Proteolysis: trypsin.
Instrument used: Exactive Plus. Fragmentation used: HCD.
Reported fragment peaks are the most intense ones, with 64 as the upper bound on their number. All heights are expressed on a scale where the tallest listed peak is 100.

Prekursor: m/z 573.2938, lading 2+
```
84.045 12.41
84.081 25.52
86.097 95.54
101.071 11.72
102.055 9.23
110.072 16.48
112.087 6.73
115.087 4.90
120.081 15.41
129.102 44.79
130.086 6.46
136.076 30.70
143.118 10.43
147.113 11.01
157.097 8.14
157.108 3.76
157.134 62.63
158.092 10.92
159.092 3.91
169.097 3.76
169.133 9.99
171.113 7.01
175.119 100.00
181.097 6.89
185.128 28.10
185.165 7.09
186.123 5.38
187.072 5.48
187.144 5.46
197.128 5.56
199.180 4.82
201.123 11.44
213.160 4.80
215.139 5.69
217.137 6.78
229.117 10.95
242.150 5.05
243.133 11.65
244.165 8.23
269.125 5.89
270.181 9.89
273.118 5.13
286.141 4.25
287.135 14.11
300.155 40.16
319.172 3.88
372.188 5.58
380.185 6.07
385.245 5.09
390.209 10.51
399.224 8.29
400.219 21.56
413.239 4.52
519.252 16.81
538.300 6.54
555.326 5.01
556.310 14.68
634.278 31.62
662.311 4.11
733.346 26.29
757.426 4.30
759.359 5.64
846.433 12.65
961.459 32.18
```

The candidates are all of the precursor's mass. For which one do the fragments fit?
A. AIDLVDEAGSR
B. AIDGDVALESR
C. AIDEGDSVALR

Select A (AIDLVDEAGSR).

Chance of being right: 99%
Fragment assignments: E-18 immonium (84.045); L/I immonium (86.097); E immonium (102.055); R-17 immonium (112.087); y1-18 (157.108); a2 (157.134); y1-17 (158.092); y1 (175.119); b2 (185.128); int(LV-28) (185.165); int(ID-28) (201.123); int(LV) (213.160); int(ID) (229.117); b3 (300.155); y3 (319.172); a4 (385.245); y4 (390.209); b4 (413.239); y5 (519.252); y6 (634.278); y7 (733.346); y8 (846.433); y9 (961.459)